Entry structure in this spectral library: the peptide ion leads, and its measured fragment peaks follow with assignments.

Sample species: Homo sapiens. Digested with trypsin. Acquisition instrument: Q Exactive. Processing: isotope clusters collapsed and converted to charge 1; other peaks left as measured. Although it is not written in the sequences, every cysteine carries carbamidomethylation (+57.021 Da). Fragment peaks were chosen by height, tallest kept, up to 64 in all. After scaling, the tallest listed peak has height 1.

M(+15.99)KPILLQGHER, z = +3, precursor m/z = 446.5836
181.061 | 0.05
181.096 | 0.05
183.149 | 0.81 int(PI-CO)
184.108 | 0.05
191.484 | 0.05
195.087 | 0.10 int(GH)
197.129 | 0.13
198.121 | 0.06
201.123 | 0.81
211.143 | 0.46 int(PI)
212.138 | 0.16 b2-CH4SO
226.118 | 0.08
226.154 | 0.06 int(KP)
229.118 | 0.14
232.140 | 0.07
234.144 | 0.10
240.134 | 0.06
244.166 | 0.44
258.145 | 0.35
262.150 | 0.16
304.163 | 0.17 y2
304.647 | 0.07 y5-H2O++
305.140 | 0.11 y5-NH3++
318.442 | 0.06
324.228 | 0.42 int(PIL)
355.121 | 0.07
360.029 | 0.12
423.192 | 0.10
424.005 | 0.07
432.222 | 0.07
441.220 | 0.07 y3
463.310 | 0.08
469.251 | 0.08 b4-NH3
472.274 | 0.21
486.269 | 0.07 b4
498.241 | 1.00 y4
503.772 | 0.07
599.358 | 0.09 b5
603.234 | 0.08
608.295 | 0.15 y5-H2O
609.186 | 0.09
609.275 | 0.67 y5-NH3
626.298 | 0.89 y5
653.319 | 0.12
665.323 | 0.09
704.372 | 0.11
730.367 | 0.10
739.388 | 0.65 y6
852.469 | 0.58 y7
965.543 | 0.16 y8
Estimated confidence: 0.99

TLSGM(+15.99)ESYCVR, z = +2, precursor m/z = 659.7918
187.144 | 0.79 a2
195.088 | 0.01
201.123 | 0.01 int(LS)
205.064 | 0.03 int(GM(+15.99))
210.087 | 0.03
213.086 | 0.01
215.139 | 0.15 b2
223.108 | 0.04
228.098 | 0.03
232.111 | 0.03
240.135 | 0.01
257.160 | 0.02 y2-NH3
274.085 | 0.01 int(SGM(+15.99)-H2O)
274.188 | 0.04 y2
277.085 | 0.02 int(M(+15.99)E)
284.165 | 0.02
288.203 | 0.02
292.096 | 0.03 int(SGM(+15.99))
302.170 | 0.01 b3
341.183 | 0.01 b4-H2O
411.136 | 0.01 int(SYC)
417.194 | 0.04 y3-NH3
434.218 | 0.11 y3
444.173 | 0.01
448.703 | 0.01
468.207 | 0.02
477.212 | 0.03
520.729 | 0.03
597.282 | 0.18 y4
641.381 | 0.04
642.373 | 0.01
684.313 | 0.44 y5
692.282 | 0.02
795.346 | 0.09 y6-H2O
813.357 | 0.41 y6
823.350 | 0.02
896.398 | 0.10 y7-CH4SO
923.425 | 0.02
953.413 | 0.41 y8-CH4SO
960.393 | 0.01 y7
1017.416 | 0.04 y8
1022.435 | 0.11
1040.447 | 1.00 y9-CH4SO
1042.441 | 0.05
1086.435 | 0.01 y9-H2O
1104.445 | 0.19 y9
1126.505 | 0.03
1183.518 | 0.07
Estimated confidence: 0.99